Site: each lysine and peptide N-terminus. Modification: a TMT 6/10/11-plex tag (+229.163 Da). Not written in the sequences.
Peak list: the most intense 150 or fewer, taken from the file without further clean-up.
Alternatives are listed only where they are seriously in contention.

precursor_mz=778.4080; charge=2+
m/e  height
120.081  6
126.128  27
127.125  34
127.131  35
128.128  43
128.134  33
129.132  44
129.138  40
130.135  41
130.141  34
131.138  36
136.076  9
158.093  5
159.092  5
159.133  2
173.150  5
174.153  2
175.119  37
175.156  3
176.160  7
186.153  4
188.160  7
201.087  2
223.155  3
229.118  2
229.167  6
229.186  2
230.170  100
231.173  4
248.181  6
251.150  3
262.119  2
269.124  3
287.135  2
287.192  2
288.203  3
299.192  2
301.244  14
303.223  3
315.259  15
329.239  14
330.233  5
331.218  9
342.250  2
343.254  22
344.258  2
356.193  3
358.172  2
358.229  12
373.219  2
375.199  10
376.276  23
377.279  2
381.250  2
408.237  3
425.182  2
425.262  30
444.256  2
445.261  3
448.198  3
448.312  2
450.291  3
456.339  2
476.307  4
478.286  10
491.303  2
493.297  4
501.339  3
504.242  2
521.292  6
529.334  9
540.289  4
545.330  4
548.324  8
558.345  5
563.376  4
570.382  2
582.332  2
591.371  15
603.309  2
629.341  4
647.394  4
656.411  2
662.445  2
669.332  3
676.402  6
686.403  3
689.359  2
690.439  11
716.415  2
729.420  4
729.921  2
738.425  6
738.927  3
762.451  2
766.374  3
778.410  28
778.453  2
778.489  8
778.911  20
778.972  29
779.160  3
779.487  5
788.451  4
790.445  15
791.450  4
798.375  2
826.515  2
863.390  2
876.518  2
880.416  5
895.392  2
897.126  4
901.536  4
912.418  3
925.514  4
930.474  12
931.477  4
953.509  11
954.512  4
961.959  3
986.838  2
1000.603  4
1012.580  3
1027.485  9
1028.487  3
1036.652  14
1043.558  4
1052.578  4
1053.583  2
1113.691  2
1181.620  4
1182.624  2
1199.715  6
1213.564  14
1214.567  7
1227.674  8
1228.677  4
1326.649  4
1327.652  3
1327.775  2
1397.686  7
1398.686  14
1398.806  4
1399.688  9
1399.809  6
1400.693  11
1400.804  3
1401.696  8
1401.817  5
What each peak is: Imm-F (120.081); tag reporter (126.128); tag reporter (127.125); tag reporter (127.131); tag reporter (128.128); tag reporter (128.134); tag reporter (129.132); tag reporter (129.138); tag reporter (130.135); tag reporter (130.141); tag reporter (131.138); Imm-Y (136.076); y1-NH3 (158.093); Imm-W (159.092); y1 (175.119); tag ion (230.170); tag ion M+1 (231.173); y2-NH3 (287.135); a1 (315.259); b1 (343.254); b1 M+1 (344.258); y3-NH3 (358.172); y3 (375.199); int FNY (425.182); int WFN (448.198); a2 (501.339); y4 (504.242); b2 (529.334); y5 (603.309); b3 (676.402); a4 (762.451); y6 (766.374); prec^2+ (778.410); prec^2+ M+1 (778.911); b4 (790.445); b4 M+1 (791.450); y7-NH3 (863.390); y7 (880.416); a5 (925.514); b5 (953.509); b5 M+1 (954.512); y8 (1027.485); y8 M+1 (1028.487); b6 (1052.578); b6 M+1 (1053.583); b7 (1181.620); b7 M+1 (1182.624); y9 (1213.564); y9 M+1 (1214.567)
Interpretation: LWFNYVEAER [0.99]
PTMs: only the fixed ones | Elemental formula: C71[13C]4H107N16[15N]O19 | Error: -1.2 ppm | Share of listed intensity explained: 59% | Protein match: Blue cheese (bchs, Q9VML2) | Location: 2200-2209 | Taxon: Drosophila melanogaster | Observed mass: 1554.801 Da | Order taken from the database: A8-E9

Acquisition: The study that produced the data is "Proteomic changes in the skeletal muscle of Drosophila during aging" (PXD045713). Species: Drosophila melanogaster. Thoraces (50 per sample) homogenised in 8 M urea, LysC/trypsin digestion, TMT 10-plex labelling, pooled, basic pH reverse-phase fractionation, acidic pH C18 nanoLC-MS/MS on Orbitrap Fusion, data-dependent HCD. The sample: run type: fraction series; strain: w1118; material: thorax (skeletal muscle), male; mixed conditions: age 1 week and 8 weeks; fraction: 11. Digestion: trypsin. These are HCD spectra acquired on Orbitrap Fusion.